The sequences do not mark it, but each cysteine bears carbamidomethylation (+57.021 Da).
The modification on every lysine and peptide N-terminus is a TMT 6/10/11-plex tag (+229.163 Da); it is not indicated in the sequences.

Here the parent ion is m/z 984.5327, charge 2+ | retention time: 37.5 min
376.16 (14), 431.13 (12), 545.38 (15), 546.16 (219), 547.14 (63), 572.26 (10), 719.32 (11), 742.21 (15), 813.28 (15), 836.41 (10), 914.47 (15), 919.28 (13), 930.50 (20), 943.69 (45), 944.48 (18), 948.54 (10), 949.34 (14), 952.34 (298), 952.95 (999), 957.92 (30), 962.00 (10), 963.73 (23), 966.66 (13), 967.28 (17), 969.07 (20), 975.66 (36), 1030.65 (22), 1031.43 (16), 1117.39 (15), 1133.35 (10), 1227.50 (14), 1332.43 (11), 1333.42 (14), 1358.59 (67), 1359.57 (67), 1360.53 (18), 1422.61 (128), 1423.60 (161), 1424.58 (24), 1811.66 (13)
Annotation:
y1 +K	376.16
y11	1422.61
b2 +SN	431.13
b3 +D	546.16
b6 +PVA	813.28
precursor-H2O²⁺	975.66
b3 13C	547.14
Putative peptide: SNDPVATAFAEM[+15.9949]LK [90%]
Mods: oxidation on M12 | Elemental formula: C81[13C]8H144N18[15N]2O27S | Calculated mass: 1967.0440 Da | Bonds covered: 4 of 13 | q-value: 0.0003 | From protein: Tropomodulin-3 (TMOD3, Q9NYL9) | Location: 239-252 | Precursor neutral mass: 1967.051 Da | Residues the ladder does not order: S1-N2, P4-A6, T7-L13

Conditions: Sampled organism(s): Homo sapiens. Experimental condition: material: cultured cells (cell lysate); medium: RPMI with 10% FBS. The proteins had been digested by trypsin. Note that the data were acquired on Orbitrap Fusion Lumos with CID fragmentation. Expect fragment mass errors of up to 0.5 m/z.